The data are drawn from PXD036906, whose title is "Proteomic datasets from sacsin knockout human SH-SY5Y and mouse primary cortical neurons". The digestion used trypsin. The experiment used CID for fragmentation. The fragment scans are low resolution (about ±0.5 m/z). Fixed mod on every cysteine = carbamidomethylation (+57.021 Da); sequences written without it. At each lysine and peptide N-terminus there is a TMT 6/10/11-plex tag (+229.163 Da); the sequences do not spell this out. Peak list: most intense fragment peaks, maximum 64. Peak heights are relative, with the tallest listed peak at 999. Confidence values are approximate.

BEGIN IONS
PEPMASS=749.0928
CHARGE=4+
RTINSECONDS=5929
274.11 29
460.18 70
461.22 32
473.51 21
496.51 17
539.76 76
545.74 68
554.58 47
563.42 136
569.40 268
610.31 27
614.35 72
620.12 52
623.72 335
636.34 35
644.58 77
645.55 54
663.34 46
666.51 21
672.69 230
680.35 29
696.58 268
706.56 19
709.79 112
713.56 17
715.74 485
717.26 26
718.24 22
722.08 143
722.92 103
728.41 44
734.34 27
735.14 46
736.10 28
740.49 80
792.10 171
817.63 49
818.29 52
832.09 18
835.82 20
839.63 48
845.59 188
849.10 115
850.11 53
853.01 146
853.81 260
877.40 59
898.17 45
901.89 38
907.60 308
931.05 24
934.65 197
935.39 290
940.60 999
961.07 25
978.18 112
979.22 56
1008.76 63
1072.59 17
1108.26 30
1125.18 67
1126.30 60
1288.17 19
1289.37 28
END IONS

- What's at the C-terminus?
  R, arginine.

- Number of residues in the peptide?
  It has 22 residues.

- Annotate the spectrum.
  274.11 y2; 460.18 y3; 620.12 y4; 735.14 y5; 849.10 y6; 978.18 y7; 1125.18 y8; 644.58 y9(2+); 610.31 b8(2+); 817.63 b12(2+); 853.81 b13(2+); 569.40 b13(3+); 623.72 b14(3+); 672.69 b15(3+); 715.74 b16(3+); 792.10 b18(3+); 845.59 b19(3+); 907.60 b20(3+); 940.60 b21(3+); 1108.26 y8-17; 563.42 y8(2+) or b13-18(3+); 935.39 y15-18(2+) or b14(2+); 736.10 y5 iso1; 850.11 y6 iso1; 979.22 y7 iso1; 1126.30 y8 iso1

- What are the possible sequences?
  FPHHDNELAQSEAYFENDCWVR
Reliability: near certain

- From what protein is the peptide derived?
  Cysteine--tRNA ligase, cytoplasmic (Cars1, Q9ER72), residues 454 to 475.

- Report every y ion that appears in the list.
  y2, y3, y4, y5, y6, y7, y8 and y9.

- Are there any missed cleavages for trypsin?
  No missed cleavages.